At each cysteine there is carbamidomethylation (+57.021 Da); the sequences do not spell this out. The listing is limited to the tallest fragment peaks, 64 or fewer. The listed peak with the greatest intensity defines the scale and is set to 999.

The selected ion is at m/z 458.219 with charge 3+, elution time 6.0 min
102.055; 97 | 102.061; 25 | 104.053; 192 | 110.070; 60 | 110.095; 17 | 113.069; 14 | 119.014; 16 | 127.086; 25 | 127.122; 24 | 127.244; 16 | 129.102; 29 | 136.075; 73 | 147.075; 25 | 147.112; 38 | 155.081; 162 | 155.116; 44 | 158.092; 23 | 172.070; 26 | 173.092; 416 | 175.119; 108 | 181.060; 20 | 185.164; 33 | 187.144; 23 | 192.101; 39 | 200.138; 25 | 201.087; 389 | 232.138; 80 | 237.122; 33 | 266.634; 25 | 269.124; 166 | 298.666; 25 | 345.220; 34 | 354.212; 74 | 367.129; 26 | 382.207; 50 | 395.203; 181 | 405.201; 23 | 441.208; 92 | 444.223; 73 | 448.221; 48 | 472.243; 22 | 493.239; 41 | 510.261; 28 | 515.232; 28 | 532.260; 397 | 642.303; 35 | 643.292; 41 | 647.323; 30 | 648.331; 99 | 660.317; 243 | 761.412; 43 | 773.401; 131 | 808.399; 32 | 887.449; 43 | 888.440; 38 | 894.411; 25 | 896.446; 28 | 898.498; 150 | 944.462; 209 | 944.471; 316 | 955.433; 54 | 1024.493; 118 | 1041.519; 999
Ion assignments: 175.119 -> y1 +R, 232.138 -> y2 +G, 395.203 -> y3 +Y, 532.260 -> y4 +H, 266.634 -> y4++, 660.317 -> y5 +Q, 773.401 -> y6 +L, 887.449 -> y7 +N, 444.223 -> y7++, 944.471 -> y8 +G, 1041.519 -> y9 +P, 201.087 -> b2 +AE, 158.092 -> y1-NH3, 515.232 -> y4-NH3, 643.292 -> y5-NH3, 1024.493 -> y9-NH3, 642.303 -> y11-H2O++, 173.092 -> a2, 127.086 -> internal PG-CO, 155.081 -> internal PG, 172.070 -> internal GN, 269.124 -> internal PGN, 382.207 -> internal PGNL, 647.323 -> internal PGNLQH, 102.055 -> imm(E), 104.053 -> imm(M), 110.070 -> imm(H), 136.075 -> imm(Y)
Candidates, best first:
1. AEMPGNLQHYGR [99%]
Modifications: none | Chemical formula: C58H89N19O18S | Calculated mass: 1371.6354 Da | Share of listed intensity explained: 75% | Cleavages seen: 10 of 11 | Neutral mass: 1371.635 Da | Order not shown by the fragments: A1-E2

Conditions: Digestion enzyme: trypsin. Source instrument: Orbitrap Fusion Lumos.